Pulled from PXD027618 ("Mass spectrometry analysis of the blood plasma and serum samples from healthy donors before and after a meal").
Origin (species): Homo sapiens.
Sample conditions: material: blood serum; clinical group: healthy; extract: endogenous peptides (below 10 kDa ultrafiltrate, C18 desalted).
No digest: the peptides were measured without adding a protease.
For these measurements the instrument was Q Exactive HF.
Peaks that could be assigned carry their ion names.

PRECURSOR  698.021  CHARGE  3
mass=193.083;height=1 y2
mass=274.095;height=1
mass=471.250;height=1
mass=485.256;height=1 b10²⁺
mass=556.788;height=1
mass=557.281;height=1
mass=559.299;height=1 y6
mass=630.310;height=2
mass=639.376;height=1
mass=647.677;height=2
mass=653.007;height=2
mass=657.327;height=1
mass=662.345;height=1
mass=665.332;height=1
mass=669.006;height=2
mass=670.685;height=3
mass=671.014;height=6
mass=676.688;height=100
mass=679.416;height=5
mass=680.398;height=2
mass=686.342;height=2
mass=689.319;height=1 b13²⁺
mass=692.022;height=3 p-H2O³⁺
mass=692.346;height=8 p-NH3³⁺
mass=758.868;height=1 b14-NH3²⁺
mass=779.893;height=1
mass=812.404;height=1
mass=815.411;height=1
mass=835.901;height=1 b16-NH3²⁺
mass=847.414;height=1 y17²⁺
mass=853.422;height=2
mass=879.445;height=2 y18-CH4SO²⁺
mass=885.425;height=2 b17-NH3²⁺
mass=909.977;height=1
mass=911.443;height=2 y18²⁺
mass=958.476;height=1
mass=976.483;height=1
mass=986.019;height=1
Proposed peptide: NRQAGAAGSRM(ox)NFRPGVLSS
Reliability: 0.90
Formula: C85H142N32O28S | Calculated mass: 2091.0392 Da | Explained intensity: 15% | Protein match: Inter-alpha-trypsin inhibitor heavy chain H4 (ITIH4, Q14624) | Location: 648-667 | Precursor neutral mass: 2091.041 Da | Order taken from the database: N1-R2, A4-R10, M11-F13, P15-L18